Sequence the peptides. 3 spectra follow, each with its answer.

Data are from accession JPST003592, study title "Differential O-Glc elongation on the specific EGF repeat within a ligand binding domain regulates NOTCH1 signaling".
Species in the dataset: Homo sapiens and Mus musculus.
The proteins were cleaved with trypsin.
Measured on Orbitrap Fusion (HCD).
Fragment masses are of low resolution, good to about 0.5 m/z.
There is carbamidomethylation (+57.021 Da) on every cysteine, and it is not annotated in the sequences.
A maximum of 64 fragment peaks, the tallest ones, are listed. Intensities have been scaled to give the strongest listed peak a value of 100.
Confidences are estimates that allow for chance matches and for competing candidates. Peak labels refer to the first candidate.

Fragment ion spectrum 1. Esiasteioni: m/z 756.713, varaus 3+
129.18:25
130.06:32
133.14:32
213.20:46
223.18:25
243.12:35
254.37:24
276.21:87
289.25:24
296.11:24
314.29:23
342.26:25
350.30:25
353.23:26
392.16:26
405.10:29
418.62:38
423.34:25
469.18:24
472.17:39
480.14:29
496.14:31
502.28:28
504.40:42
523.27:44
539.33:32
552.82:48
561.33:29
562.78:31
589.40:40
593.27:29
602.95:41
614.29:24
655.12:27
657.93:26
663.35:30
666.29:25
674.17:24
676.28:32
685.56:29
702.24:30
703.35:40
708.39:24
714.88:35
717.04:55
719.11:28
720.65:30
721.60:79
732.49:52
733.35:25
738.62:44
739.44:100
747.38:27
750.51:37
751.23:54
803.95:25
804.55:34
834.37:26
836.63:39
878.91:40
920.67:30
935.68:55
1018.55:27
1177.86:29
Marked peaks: y2 = 276.21 | b9 = 935.68 | y4 = 504.40 | y11^2+ = 602.95 | b11^2+ = 589.40 | y7 = 804.55 | y3 = 405.10 | b11 = 1177.86 | y5 = 561.33 | y1-H2O = 129.18
Peptide call: EVKPVGPDLELSEAENGVEEK
Probability correct: 90%
Calculated mass: 2267.1169 Da
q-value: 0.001
Residues whose order the peaks leave open: E1-L9, S12-A14, E15-N16, E20-K21

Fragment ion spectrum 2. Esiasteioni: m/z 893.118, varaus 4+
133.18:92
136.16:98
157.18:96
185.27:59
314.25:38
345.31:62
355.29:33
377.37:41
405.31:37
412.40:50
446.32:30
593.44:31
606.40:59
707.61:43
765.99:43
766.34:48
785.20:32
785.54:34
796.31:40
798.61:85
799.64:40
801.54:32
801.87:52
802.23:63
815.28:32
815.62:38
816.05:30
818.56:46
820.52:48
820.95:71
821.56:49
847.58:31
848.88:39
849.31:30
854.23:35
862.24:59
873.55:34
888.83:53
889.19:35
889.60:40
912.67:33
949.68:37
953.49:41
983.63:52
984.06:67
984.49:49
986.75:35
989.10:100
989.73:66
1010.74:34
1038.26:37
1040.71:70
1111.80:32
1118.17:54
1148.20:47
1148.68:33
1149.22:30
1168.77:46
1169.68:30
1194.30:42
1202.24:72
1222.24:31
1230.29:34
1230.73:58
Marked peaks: imm. Y = 136.16 | a2 = 157.18 | y7 = 798.61 | y10 = 1040.71 | b3 = 345.31 | b2 = 185.27 | b5 = 606.40 | precursor-H2O^4+ = 888.83 | y9 = 983.63 | y4 = 412.40 | y7 isotope = 799.64 | y23^2+ = 1230.29 | y8 = 912.67 | b8 or b16-H2O^2+ = 847.58 | b4 = 446.32
Peptide call: AICTCPSGYTGPACSQDVDECSLGANPCEHAGK
Probability correct: 90%
Calculated mass: 3568.4422 Da
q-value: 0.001
Residues whose order the peaks leave open: A1-I2, P6-T10, G11-L23, P27-E29, H30-K33

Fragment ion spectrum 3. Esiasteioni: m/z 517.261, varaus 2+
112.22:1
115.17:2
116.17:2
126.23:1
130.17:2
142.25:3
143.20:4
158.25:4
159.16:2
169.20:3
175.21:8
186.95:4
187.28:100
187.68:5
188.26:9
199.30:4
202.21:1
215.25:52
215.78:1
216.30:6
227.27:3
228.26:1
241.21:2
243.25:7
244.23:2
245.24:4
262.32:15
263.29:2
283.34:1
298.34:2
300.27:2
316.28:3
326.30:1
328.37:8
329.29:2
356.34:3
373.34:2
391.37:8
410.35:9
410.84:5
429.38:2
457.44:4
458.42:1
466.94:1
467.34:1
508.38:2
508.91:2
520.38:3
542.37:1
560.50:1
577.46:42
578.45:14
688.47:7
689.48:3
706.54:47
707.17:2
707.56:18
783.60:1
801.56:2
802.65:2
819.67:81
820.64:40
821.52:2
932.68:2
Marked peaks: a2 = 187.28 | y7 = 819.67 | b2 = 215.25 | y6 = 706.54 | y5 = 577.46 | y7 isotope = 820.64 | y2 = 262.32 | y5 isotope = 578.45 | y7^2+ = 410.35 | y3 = 391.37 | y1 = 175.21 | b3 = 328.37 | y6-H2O = 688.47 | b4 = 457.44 | y2-NH3 = 245.24 | y1-NH3 = 158.25 | y4 = 520.38 | precursor-H2O^2+ = 508.38 | b4 isotope = 458.42
Peptide call: TLLEGEESR
Probability correct: 99%
Calculated mass: 1032.5088 Da
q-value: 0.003
Residues whose order the peaks leave open: T1-L2